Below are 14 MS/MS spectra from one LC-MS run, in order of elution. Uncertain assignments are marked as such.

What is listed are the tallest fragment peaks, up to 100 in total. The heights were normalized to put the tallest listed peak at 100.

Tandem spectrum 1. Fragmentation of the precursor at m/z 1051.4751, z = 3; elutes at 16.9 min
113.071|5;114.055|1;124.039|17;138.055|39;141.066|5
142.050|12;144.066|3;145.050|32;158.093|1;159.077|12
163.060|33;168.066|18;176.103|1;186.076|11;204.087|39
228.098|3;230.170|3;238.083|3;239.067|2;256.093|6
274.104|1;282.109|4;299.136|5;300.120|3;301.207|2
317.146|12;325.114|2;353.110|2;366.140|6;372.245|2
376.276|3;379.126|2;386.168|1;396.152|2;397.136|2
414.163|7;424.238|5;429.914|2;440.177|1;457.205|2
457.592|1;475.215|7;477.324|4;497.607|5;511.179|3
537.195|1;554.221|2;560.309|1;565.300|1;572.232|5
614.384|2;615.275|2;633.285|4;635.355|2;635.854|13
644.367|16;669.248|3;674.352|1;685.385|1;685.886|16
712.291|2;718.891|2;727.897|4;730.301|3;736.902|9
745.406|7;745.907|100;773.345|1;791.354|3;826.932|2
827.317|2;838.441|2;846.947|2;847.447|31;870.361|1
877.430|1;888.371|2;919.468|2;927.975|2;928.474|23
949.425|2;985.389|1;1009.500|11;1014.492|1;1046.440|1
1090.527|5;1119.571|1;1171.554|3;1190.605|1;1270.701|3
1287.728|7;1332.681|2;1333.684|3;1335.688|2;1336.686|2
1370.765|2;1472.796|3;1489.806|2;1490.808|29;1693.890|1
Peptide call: [+229.1629]-AAGMNHTK[+229.1629] with an N-glycan of about 1865 Da, composition not settled (90%)
Annotation: HexNAc fragment 138.055, HexNAc fragment 144.066, HexNAc-2H2O 168.066, HexNAc-H2O 186.076, HexNAc 204.087, cleaved tag 230.170, b1 301.207, HexHexNAc 366.140, b2 372.245, y1 376.276, Y0+++ 429.914, y2 477.324, Y1+++ 497.607, b4 560.309, Y2+++ 565.300, y3 614.384, Y0++ 644.367, b5 674.352, Y1++ 745.907, Y2++ 847.447, Y3++ 928.474, Y4++ 1009.500, Y5++ 1090.527, Y0 1287.728, Y1 1490.808, Y2 1693.890

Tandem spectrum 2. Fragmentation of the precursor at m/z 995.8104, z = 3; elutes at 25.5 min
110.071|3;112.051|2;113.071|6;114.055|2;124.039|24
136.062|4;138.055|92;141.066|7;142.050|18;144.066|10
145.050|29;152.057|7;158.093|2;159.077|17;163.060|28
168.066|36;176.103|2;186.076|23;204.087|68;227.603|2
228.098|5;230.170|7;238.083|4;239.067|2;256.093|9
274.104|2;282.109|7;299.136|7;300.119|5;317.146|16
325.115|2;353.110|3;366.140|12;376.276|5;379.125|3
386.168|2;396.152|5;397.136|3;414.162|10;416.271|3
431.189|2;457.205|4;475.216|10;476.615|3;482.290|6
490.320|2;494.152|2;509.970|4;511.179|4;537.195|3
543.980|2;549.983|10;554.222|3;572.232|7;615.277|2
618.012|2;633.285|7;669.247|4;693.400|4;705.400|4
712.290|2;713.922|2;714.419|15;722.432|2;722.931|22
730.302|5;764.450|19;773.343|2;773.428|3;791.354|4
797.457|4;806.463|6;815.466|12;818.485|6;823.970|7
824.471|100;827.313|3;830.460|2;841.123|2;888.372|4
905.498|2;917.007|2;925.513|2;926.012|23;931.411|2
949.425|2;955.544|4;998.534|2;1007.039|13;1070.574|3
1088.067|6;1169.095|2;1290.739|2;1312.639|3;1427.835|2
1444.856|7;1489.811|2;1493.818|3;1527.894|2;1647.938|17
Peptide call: [+229.1629]-SVTTSLHNK[+229.1629] plus an N-glycan near 1541 Da; its composition is open (90%)
Annotation: immonium H 110.071, HexNAc fragment 138.055, HexNAc fragment 144.066, HexNAc-2H2O 168.066, HexNAc-H2O 186.076, HexNAc 204.087, cleaved tag 230.170, HexHexNAc 366.140, y1 376.276, b2 416.271, Y0+++ 482.290, y2 490.320, Y1+++ 549.983, b5 705.400, Y0++ 722.931, b6 818.485, Y1++ 824.471, Y2++ 926.012, b7 955.544, Y3++ 1007.039, Y4++ 1088.067, Y5++ 1169.095, Y0 1444.856, Y1 1647.938

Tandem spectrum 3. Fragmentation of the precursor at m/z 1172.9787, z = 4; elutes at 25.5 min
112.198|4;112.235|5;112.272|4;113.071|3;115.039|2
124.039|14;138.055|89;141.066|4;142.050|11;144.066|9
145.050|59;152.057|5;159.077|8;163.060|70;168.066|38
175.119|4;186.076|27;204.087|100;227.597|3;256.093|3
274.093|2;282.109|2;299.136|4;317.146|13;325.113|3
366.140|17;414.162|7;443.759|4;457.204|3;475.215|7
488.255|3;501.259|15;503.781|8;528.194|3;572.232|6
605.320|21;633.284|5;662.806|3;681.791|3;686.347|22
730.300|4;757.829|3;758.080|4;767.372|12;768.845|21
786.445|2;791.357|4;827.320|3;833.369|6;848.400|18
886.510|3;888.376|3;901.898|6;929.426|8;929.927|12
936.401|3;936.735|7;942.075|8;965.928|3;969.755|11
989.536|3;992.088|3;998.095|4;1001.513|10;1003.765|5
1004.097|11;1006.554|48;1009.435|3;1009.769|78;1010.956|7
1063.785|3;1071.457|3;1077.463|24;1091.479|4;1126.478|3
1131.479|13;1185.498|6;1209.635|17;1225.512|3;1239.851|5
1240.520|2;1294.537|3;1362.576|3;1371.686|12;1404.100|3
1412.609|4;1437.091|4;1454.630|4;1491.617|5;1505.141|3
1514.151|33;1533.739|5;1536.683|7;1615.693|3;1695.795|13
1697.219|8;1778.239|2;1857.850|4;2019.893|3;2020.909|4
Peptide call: [+229.1629]-EEERIDC[+57.0215]YPDEHGASEANC[+57.0215]SAR with an N-glycan of about 1865 Da, composition not settled (90%)
Annotation: HexNAc fragment 138.055, internal-AS-H2O 141.066, HexNAc fragment 144.066, internal-AS 159.077, HexNAc-2H2O 168.066, y1 175.119, HexNAc-H2O 186.076, HexNAc 204.087, HexHexNAc 366.140, b2 488.255, b6++ 501.259, Hex2HexNAc 528.194, b8++ 662.806, b10++ 768.845, b11++ 833.369, b12++ 901.898, Y0+++ 942.075, b14++ 965.928, b6 1001.513, b15++ 1009.435, Y1+++ 1009.769, Y2+++ 1077.463, Y3+++ 1131.479, Y4+++ 1185.498, Y0++ 1412.609, Y1++ 1514.151, b10 1536.683, Y2++ 1615.693

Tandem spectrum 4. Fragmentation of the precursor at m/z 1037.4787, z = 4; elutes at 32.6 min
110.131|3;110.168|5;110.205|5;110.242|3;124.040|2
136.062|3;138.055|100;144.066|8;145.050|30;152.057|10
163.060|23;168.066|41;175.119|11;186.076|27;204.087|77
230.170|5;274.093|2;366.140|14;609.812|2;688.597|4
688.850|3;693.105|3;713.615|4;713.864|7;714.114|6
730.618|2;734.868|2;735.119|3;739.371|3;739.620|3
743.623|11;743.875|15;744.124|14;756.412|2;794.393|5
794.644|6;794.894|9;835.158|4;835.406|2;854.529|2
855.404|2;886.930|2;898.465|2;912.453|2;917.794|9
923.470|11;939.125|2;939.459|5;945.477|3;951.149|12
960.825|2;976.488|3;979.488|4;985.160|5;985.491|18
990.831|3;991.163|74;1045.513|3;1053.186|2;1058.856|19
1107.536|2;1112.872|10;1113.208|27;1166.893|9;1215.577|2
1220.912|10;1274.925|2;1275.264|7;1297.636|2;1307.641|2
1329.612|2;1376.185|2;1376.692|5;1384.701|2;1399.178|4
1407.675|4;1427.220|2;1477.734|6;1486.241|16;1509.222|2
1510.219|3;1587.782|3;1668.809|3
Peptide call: no confident match

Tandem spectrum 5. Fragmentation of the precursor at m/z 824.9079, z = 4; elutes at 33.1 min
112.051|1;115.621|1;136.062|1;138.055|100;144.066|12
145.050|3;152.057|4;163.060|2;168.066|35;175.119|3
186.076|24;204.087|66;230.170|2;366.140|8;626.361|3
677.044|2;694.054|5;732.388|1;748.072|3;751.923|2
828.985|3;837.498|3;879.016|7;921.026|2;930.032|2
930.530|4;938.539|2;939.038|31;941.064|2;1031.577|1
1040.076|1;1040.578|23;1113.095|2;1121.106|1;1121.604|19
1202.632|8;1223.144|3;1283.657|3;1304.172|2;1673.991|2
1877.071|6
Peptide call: none found

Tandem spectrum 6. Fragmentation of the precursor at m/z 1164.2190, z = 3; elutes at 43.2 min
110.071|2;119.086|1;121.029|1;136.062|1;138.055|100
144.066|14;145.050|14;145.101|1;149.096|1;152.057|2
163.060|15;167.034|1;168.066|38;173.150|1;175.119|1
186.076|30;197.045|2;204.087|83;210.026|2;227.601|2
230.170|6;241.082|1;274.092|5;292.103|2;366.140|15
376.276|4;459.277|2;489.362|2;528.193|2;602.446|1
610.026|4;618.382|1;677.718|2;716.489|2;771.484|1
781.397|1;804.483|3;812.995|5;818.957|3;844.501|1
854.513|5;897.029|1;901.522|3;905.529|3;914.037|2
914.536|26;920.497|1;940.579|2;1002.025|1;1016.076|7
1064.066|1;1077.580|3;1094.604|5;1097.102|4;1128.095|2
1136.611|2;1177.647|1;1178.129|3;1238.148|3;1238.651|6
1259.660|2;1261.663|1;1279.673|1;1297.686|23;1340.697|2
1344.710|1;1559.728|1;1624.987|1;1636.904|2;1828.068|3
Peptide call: [+229.1629]-EVNLSHNILK[+229.1629] carrying about 1865 Da of N-glycan of unsettled composition, taking the precursor as the M+1 isotope peak (90%)
Annotation: immonium H 110.071, HexNAc fragment 138.055, HexNAc fragment 144.066, HexNAc-2H2O 168.066, HexNAc-H2O 186.076, HexNAc 204.087, cleaved tag 230.170, HexHexNAc 366.140, y1 376.276, y2 489.362, Hex2HexNAc 528.193, y3 602.446, Y1+++ 610.026, Y2+++ 677.718, y4 716.489, Y0++ 812.995, Y1++ 914.536, y6 940.579, Y2++ 1016.076, Y3++ 1097.102, Y4++ 1178.129, Y0 1624.987, Y1 1828.068

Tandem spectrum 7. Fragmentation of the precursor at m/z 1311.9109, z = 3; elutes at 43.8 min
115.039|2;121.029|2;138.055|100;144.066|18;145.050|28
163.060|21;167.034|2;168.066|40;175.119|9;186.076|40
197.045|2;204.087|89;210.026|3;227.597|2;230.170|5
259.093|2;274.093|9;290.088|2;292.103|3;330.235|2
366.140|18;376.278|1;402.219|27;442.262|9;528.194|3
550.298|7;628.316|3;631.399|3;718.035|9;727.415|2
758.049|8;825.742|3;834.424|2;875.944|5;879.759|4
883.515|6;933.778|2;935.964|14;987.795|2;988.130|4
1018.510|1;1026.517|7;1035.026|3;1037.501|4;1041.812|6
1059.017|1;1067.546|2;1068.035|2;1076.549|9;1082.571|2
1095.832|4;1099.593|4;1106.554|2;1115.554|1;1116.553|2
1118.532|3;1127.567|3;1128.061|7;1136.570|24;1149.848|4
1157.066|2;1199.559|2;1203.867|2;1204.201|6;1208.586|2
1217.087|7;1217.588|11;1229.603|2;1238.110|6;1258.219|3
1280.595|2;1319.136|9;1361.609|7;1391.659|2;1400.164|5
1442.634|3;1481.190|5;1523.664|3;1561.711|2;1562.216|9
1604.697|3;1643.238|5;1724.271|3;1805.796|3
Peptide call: [+229.1629]-GDPELNDTDRIYYLR, glycosylated (about 1865 Da of glycan, composition uncertain) (90%)
Annotation: HexNAc fragment 138.055, HexNAc fragment 144.066, HexNAc-2H2O 168.066, y1 175.119, HexNAc-H2O 186.076, HexNAc 204.087, cleaved tag 230.170, HexHexNAc 366.140, b2 402.219, y6++ 442.262, Hex2HexNAc 528.194, y8++ 550.298, b4 628.316, y5 727.415, Y1+++ 758.049, Y2+++ 825.742, y13++ 834.424, Y3+++ 879.759, y6 883.515, Y4+++ 933.778, Y5+++ 987.795, Y5+++ 13C 988.130, Y0++ 1035.026, y8-NH3 1082.571, y8 1099.593, Y1++ 1136.570, Y2++ 1238.110, Y3++ 1319.136, Y4++ 1400.164, Y5++ 1481.190

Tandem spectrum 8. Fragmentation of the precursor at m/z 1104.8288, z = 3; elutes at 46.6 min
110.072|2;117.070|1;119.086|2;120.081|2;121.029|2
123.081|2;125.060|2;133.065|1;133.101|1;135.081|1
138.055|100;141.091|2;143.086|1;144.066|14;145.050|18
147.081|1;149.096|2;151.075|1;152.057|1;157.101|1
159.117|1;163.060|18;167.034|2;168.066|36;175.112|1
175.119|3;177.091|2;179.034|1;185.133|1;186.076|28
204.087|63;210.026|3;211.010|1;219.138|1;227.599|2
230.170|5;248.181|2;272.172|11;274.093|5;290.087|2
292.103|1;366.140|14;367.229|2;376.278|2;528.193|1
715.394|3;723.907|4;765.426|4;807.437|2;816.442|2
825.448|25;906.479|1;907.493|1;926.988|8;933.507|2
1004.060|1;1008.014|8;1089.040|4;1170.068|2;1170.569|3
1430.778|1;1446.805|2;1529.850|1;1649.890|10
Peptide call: [+229.1629]-HFNTSLVFPR with an N-glycan of about 1865 Da, composition not settled, taking the precursor as the M+1 isotope peak (90%)
Annotation: immonium H 110.072, immonium F 120.081, HexNAc fragment 138.055, HexNAc fragment 144.066, HexNAc-2H2O 168.066, y1 175.119, HexNAc-H2O 186.076, HexNAc 204.087, cleaved tag 230.170, y2 272.172, HexHexNAc 366.140, b1 367.229, Hex2HexNAc 528.193, Y0++ 723.907, Y1++ 825.448, Y2++ 926.988, y8 933.507, Y3++ 1008.014, Y4++ 1089.040, Y5++ 1170.068, Y5++ 13C 1170.569, Y0 1446.805, Y1 1649.890

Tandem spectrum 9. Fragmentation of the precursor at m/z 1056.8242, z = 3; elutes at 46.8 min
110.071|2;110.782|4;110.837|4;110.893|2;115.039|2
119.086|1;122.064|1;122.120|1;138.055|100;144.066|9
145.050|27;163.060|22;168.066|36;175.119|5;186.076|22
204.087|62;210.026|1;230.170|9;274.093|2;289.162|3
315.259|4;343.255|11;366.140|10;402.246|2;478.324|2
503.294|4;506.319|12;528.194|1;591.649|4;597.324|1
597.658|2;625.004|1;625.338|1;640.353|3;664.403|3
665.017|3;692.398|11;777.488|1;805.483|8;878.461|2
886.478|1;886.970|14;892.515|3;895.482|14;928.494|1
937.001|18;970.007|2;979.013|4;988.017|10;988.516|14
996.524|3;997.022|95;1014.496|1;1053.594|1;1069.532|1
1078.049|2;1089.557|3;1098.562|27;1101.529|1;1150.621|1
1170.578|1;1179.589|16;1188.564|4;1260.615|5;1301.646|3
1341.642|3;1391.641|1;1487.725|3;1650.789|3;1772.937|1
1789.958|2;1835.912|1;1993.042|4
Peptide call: [+229.1629]-LYWISSGNHTINR carrying about 1379 Da of N-glycan of unsettled composition (90%)
Annotation: immonium H 110.071, HexNAc fragment 138.055, HexNAc fragment 144.066, HexNAc-2H2O 168.066, y1 175.119, HexNAc-H2O 186.076, HexNAc 204.087, cleaved tag 230.170, y2 289.162, a1 315.259, b1 343.255, HexHexNAc 366.140, y3 402.246, a2 478.324, y4 503.294, b2 506.319, Hex2HexNAc 528.194, Y0+++ 597.324, Y0+++ 13C 597.658, y5 640.353, a3 664.403, Y1+++ 665.017, b3 692.398, a4 777.488, b4 805.483, b5 892.515, Y0++ 895.482, Y1++ 997.022, y10 1098.562, b8 1150.621, Y3++ 1179.589, Y4++ 1260.615, Y5++ 1341.642, Y0 1789.958, Y1 1993.042

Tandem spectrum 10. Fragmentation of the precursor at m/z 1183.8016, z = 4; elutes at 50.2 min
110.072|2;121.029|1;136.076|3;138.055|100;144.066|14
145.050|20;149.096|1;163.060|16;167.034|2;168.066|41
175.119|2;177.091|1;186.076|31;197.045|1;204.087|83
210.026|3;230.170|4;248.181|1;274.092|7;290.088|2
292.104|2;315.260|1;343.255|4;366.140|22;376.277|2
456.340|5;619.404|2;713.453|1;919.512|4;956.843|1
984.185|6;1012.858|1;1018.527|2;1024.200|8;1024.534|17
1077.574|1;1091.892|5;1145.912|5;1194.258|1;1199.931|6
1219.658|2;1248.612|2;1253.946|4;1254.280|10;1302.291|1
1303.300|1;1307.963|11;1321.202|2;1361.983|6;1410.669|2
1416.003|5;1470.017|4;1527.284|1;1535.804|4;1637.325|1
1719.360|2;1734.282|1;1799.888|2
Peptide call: [+229.1629]-LIYGQDSAYQSIAHYRPISNVSR carrying about 1865 Da of N-glycan of unsettled composition (90%)
Annotation: immonium H 110.072, immonium Y 136.076, HexNAc fragment 138.055, HexNAc fragment 144.066, HexNAc-2H2O 168.066, y1 175.119, HexNAc-H2O 186.076, HexNAc 204.087, cleaved tag 230.170, a1 315.260, b1 343.255, HexHexNAc 366.140, b2 456.340, b3 619.404, b6 919.512, Y1+++ 1024.200, Y1+++ 13C 1024.534, b8 1077.574, Y2+++ 1091.892, Y3+++ 1145.912, Y4+++ 1199.931, Y5+++ 1253.946, Y5+++ 13C 1254.280, Y1++ 1535.804, Y2++ 1637.325

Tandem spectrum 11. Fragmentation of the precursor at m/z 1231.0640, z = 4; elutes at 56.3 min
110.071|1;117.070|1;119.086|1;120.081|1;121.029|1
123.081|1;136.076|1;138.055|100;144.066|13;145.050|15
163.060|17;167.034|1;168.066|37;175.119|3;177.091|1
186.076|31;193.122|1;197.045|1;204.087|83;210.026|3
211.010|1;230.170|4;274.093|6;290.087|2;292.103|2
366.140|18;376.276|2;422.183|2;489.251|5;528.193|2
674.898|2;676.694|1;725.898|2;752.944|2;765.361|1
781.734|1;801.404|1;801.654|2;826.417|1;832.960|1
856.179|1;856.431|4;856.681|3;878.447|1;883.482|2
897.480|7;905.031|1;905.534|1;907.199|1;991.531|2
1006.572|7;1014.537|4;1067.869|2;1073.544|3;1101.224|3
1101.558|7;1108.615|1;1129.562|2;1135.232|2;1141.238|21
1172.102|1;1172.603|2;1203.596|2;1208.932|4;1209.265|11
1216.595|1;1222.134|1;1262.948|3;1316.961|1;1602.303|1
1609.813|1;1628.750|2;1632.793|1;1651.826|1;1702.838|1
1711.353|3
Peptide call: [+229.1629]-SGDFELIK[+229.1629]GVC[+57.0215]EPHWEVQNISC[+57.0215]R plus an N-glycan near 1703 Da; its composition is open (90%)
Annotation: immonium H 110.071, immonium F 120.081, HexNAc fragment 138.055, HexNAc fragment 144.066, HexNAc-2H2O 168.066, y1 175.119, HexNAc-H2O 186.076, HexNAc 204.087, cleaved tag 230.170, HexHexNAc 366.140, y3 422.183, b3 489.251, Hex2HexNAc 528.193, b8++ 674.898, b14+++ 676.694, b10++ 752.944, b5 765.361, b16+++ 781.734, b11++ 832.960, Y1++++ 856.179, Y1++++ 13C 856.431, Y1++++ 13C2 856.681, b6 878.447, b12++ 897.480, b7 991.531, b14++ 1014.537, Y0+++ 1073.544, Y1+++ 1141.238, b16++ 1172.102, b16++ 13C 1172.603, Y2+++ 1208.932, Y2+++ 13C 1209.265, Y3+++ 1262.948, Y4+++ 1316.961, Y0++ 1609.813, Y1++ 1711.353

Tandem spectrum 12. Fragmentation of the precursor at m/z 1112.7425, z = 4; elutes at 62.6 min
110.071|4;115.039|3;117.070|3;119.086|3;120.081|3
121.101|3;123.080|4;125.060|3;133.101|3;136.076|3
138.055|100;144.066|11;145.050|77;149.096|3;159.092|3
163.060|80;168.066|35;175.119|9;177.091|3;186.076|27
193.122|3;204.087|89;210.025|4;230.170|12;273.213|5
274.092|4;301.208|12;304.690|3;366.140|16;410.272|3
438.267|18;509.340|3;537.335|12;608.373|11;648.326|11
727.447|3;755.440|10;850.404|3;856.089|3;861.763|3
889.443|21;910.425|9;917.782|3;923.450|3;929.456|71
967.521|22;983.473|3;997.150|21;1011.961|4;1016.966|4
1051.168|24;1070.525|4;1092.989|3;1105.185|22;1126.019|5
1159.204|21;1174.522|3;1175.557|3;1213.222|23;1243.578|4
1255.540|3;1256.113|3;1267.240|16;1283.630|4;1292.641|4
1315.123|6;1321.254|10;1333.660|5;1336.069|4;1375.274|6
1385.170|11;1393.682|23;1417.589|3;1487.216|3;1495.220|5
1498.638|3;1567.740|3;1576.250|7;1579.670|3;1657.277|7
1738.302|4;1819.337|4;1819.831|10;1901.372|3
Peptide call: [+229.1629]-AHVAFPDFFRNSTSEWWTR carrying about 1865 Da of N-glycan of unsettled composition (90%)
Annotation: immonium H 110.071, immonium F 120.081, HexNAc fragment 138.055, HexNAc fragment 144.066, immonium W 159.092, HexNAc-2H2O 168.066, y1 175.119, HexNAc-H2O 186.076, HexNAc 204.087, cleaved tag 230.170, a1 273.213, b1 301.208, b4++ 304.690, HexHexNAc 366.140, a2 410.272, b2 438.267, a3 509.340, b3 537.335, b4 608.373, y4 648.326, a5 727.447, b5 755.440, Y0+++ 861.763, Y1+++ 929.456, b7 967.521, Y2+++ 997.150, Y3+++ 1051.168, Y4+++ 1105.185, Y5+++ 1159.204, Y1++ 1393.682, Y2++ 1495.220, Y3++ 1576.250, Y4++ 1657.277, Y5++ 1738.302

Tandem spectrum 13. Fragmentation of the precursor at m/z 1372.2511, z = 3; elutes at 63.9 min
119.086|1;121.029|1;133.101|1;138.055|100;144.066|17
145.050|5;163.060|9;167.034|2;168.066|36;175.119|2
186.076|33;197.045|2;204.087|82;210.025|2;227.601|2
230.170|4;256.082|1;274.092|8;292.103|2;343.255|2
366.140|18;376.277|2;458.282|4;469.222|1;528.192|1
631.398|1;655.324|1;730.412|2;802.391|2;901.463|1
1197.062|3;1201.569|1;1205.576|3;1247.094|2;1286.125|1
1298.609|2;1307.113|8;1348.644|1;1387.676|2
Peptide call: [+229.1629]-LDQC[+57.0215]NTTFGNEVFSVMYR, glycosylated (about 1703 Da of glycan, composition uncertain), taking the precursor as the M+2 isotope peak (90%)
Annotation: HexNAc fragment 138.055, HexNAc fragment 144.066, HexNAc-2H2O 168.066, y1 175.119, HexNAc-H2O 186.076, HexNAc 204.087, cleaved tag 230.170, b1 343.255, HexHexNAc 366.140, b2 458.282, y3 469.222, Hex2HexNAc 528.192, y5 655.324, y6 802.391, y7 901.463, y10 1201.569, Y0++ 1205.576, Y1++ 1307.113, y11 1348.644

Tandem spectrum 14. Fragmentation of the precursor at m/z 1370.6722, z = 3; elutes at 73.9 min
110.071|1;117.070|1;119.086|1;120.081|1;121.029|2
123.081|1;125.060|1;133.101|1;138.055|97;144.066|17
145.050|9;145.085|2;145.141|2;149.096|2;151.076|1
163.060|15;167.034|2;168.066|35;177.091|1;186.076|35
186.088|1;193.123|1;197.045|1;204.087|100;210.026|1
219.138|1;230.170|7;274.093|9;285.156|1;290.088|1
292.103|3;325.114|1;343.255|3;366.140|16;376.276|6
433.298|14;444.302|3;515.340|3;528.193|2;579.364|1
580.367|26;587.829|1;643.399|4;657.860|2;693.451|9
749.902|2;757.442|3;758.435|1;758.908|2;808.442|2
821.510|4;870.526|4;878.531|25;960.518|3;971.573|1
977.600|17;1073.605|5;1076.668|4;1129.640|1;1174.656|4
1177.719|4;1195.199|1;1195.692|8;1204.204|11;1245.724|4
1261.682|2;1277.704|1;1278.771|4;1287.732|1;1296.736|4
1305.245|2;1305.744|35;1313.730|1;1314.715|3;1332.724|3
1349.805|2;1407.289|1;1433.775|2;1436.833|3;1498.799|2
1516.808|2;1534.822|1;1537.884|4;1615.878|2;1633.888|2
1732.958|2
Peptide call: [+229.1629]-LTAQNITSATTVVGQIFGK[+229.1629], glycosylated (about 1703 Da of glycan, composition uncertain) (90%)
Annotation: immonium F 120.081, HexNAc fragment 138.055, HexNAc fragment 144.066, HexNAc-2H2O 168.066, HexNAc-H2O 186.076, internal-GQ 186.088, HexNAc 204.087, cleaved tag 230.170, internal-VGQ 285.156, b1 343.255, HexHexNAc 366.140, y1 376.276, y2 433.298, b2 444.302, b3 515.340, Hex2HexNAc 528.193, y3 580.367, b4 643.399, y4 693.451, b5 757.442, y5 821.510, b6 870.526, y6 878.531, b7 971.573, y7 977.600, y8 1076.668, b9 1129.640, y9 1177.719, Y0++ 1204.204, y10 1278.771, Y1++ 1305.744, b11-H2O 1313.730, b11-NH3 1314.715, y11 1349.805, Y2++ 1407.289, y12 1436.833, y13 1537.884

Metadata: The biological source of the sample is Mus musculus. This study builds a tissue-resolved N-glycoproteome and proteome atlas of adult male and female C57BL/6N mice across 19 tissues to find sex-linked glycosylation differences. For each tissue, digests from five male and five female mice plus a pooled reference were TMT11plex-labelled, then analysed as HILIC-enriched glycopeptide and unenriched peptide fractions. Conditions of this sample: strain: C57BL/6N; material: small intestine; extract: glycopeptide enriched (ZIC-HILIC); sex: 5 male and 5 female mice plus pooled reference in one TMT set. Digestion was done with trypsin. Tandem mass spectra were obtained on Orbitrap Exploris 240 by means of HCD fragmentation.